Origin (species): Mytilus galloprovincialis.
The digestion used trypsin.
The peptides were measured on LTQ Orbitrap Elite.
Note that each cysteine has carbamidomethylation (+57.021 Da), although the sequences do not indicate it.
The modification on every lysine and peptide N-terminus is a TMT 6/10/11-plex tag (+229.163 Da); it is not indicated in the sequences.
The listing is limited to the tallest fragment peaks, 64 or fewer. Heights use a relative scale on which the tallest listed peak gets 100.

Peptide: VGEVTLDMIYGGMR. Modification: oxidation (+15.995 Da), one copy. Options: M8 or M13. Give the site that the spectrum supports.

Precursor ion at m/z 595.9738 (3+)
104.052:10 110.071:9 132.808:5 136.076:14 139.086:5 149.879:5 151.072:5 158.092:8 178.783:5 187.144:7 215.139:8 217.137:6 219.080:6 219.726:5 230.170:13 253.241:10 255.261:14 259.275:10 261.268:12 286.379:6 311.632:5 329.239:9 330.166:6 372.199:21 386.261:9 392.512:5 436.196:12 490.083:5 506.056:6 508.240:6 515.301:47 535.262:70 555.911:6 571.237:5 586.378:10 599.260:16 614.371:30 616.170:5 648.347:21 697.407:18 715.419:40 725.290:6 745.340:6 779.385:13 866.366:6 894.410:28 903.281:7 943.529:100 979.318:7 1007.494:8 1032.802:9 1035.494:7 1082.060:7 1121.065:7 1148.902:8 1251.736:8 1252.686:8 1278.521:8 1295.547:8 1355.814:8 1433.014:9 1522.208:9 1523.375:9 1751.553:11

It is on M13, making the peptide VGEVTLDMIYGGM[Oxidation]R. There is a fit between y4 at 436.196 and y5 at 599.260 and M13, and none between y4 at 436.196 and y5 at 599.260 and M8.

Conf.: 99%
Peak annotations:
104.052: M immonium
136.076: Y immonium
158.092: y1-NH3
230.170: whole tag
329.239: b1
330.166: int EVT
372.199: y4-CH4SO
386.261: b2
436.196: y4
515.301: b3
535.262: y5-CH4SO
586.378: a4
599.260: y5
614.371: b4
648.347: y6-CH4SO
697.407: b5-H2O
715.419: b5
779.385: y7-CH4SO
894.410: y8-CH4SO
943.529: b7
1007.494: y9-CH4SO